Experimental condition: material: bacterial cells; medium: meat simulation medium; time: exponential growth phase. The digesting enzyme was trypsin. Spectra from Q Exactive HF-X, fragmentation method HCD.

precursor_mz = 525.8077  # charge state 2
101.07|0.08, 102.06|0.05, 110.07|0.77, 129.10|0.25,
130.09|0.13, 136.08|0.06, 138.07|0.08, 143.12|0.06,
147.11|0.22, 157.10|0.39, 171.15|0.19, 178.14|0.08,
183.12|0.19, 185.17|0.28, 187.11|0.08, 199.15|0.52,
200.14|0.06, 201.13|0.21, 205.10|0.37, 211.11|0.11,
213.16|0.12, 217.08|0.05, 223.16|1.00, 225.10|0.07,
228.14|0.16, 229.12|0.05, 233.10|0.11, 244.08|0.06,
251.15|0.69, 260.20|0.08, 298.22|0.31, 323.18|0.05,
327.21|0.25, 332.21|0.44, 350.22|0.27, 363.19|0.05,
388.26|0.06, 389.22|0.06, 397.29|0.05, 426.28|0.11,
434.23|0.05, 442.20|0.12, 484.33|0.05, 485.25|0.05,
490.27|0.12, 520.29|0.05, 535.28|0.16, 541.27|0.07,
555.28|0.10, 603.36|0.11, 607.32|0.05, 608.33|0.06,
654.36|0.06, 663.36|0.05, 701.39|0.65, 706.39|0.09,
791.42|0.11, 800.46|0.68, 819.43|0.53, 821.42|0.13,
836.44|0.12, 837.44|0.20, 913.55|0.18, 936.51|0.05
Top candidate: HIVPSEQLK
Match confidence: confident
Chemical formula: C47H79N13O14 | Calculated mass: 1049.5869 Da | Precursor mass error: +13.2 ppm | Bond coverage: 6 of 8 | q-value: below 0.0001 | Protein match: Carbamoyl-phosphate synthase small subunit (CKN69_01940, A0A5F0MX12) | Residues: 205-213 | Organism: Carnobacterium divergens | Order not fixed by the main ion series: P4-E6
What each peak is: y1 at 147.11 | y2 at 260.20 | y3 at 388.26 | y6 at 701.39 | y7 at 800.46 | y8 at 913.55 | b2 at 251.15 | b3 at 350.22 | b6 at 663.36 | b7 at 791.42 | y1-H2O at 129.10 | y1-NH3 at 130.09 | b3-H2O at 332.21 | b6-H2O++ at 323.18 | a2 at 223.16 | int. IV-CO at 185.17 | int. IV at 213.16 | int. PSEQ at 442.20 | int. PSEQL at 555.28 | imm. Q at 101.07 | imm. E at 102.06 | imm. H at 110.07
Apparently also in the isolation window: TMSELTGGQK (2+, m/z 526.27): b2 at 233.10 | y4 at 389.22 | y5 at 490.27 | y6 at 603.36 | y8 at 819.43